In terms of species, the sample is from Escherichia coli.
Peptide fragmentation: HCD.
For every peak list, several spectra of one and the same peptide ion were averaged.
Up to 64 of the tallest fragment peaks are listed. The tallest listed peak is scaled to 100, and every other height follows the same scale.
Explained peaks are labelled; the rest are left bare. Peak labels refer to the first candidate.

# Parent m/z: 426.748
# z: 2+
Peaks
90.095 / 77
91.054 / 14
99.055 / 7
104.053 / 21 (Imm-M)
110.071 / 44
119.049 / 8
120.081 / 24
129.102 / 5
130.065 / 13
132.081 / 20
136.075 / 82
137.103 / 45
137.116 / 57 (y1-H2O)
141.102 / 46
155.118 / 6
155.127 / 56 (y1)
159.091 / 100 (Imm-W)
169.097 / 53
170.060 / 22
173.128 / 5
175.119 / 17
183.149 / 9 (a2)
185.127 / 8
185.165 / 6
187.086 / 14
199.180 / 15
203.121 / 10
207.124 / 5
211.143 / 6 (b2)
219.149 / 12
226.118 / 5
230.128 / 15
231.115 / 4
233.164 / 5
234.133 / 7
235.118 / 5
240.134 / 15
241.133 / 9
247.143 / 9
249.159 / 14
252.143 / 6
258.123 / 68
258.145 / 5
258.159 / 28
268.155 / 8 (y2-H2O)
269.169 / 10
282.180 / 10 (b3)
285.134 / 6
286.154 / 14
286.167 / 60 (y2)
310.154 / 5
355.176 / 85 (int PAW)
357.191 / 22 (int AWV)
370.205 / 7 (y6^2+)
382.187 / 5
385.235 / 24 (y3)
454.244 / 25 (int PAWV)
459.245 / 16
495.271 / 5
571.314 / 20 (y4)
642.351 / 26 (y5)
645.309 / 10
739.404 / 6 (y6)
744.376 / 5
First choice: LPAWVMK(+8) 99%
Formula: C35[13C]6H65N7[15N]2O8S | Intensity explained: 40% | Protein match: Inhibitor of vertebrate lysozyme (ivy, P0AD59) | Location: 56-62 | Organism: Escherichia coli